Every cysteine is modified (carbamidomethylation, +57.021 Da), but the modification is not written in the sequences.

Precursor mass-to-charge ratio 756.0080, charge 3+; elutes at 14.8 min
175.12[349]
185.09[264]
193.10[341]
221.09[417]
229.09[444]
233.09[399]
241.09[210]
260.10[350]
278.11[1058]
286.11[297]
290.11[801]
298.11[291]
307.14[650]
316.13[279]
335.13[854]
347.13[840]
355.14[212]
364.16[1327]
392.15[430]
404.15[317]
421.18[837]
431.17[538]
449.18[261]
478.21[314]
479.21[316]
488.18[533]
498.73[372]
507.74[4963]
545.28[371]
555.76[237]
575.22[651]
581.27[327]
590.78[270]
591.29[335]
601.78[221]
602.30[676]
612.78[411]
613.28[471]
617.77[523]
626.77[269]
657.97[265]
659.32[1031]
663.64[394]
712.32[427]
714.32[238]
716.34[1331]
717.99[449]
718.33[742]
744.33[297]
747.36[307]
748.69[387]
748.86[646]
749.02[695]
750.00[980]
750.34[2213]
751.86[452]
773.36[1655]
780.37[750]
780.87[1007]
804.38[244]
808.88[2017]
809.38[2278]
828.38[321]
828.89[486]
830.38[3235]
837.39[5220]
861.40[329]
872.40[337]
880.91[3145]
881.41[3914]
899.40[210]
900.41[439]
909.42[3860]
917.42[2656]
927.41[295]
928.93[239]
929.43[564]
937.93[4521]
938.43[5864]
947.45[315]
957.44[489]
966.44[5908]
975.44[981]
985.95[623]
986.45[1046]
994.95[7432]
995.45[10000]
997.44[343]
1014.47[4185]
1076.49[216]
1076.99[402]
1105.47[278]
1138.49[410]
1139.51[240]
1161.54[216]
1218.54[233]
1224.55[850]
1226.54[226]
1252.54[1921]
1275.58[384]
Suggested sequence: GGYGGGGSGGGGR(me)GGFPSGGGGGGGQQR - 0.99
Calculated monoisotopic mass: 2265.0020 Da
Bond coverage: 21 of 27
Protein match: RNA-binding protein FUS (FUS, P35637)
Residues: 395-422
Observed mass: 2265.002 Da
Residues the ladder does not order: G12-R13, G24-Q27
Matched peaks: [(995.45, "y(25)^2+ 13C"), (994.95, "y(25)^2+"), (966.44, "y(24)^2+"), (938.43, "y(23)^2+ 13C"), (837.39, "y(20)^2+"), (507.74, "y(12)^2+"), (937.93, "y(23)^2+"), (1014.47, "y(12)"), (881.41, "y(21)^2+ 13C"), (909.42, "y(22)^2+"), (830.38, "y(10)"), (880.91, "y(21)^2+"), (917.42, "y(11)"), (809.38, "y(19)^2+ 13C"), (750.34, "precursor-NH3^3+"), (808.88, "y(19)^2+"), (1252.54, "b(16)"), (773.36, "y(9)"), (716.34, "y(8)"), (364.16, "a(5)"), (278.11, "b(3)"), (986.45, "y(25)-NH3^2+"), (659.32, "y(7)"), (780.87, "y(18)^2+ 13C"), (750.00, "precursor-H2O^3+"), (335.13, "b(4)"), (1224.55, "a(16)"), (421.18, "a(6)"), (780.37, "y(18)^2+"), (718.33, "y(26)^3+ 13C"), (602.30, "y(6)"), (575.22, "b(8)-H2O"), (307.14, "a(4)"), (985.95, "y(25)-H2O^2+"), (929.43, "y(23)-NH3^2+"), (431.17, "b(6)-H2O"), (488.18, "b(7)-H2O"), (617.77, "b(16)-H2O^2+"), (957.44, "y(24)-H2O^2+"), (828.89, "y(20)-NH3^2+"), (751.86, "y(17)^2+"), (717.99, "y(26)^3+"), (229.09, "internal GGGG"), (900.41, "y(22)-H2O^2+"), (392.15, "b(5)"), (221.09, "internal GY"), (1076.99, "y(26)^2+ 13C"), (663.64, "y(25)^3+"), (1275.58, "y(15)"), (498.73, "y(12)-H2O^2+"), (545.28, "y(5)"), (260.10, "b(3)-H2O"), (175.12, "y(1)"), (997.44, "y(12)-NH3"), (193.10, "internal GY-CO"), (872.40, "y(21)-NH3^2+"), (581.27, "y(13)^2+"), (828.38, "y(20)-H2O^2+"), (1105.47, "b(15)"), (626.77, "b(16)^2+"), (185.09, "internal PS"), (449.18, "b(6)"), (928.93, "y(23)-H2O^2+"), (1161.54, "y(13)"), (1076.49, "y(26)^2+"), (899.40, "y(11)-H2O")]

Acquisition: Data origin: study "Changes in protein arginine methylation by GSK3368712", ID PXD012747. Organism(s): Homo sapiens. Cleavage enzyme: trypsin. Precursor fragmentation: HCD.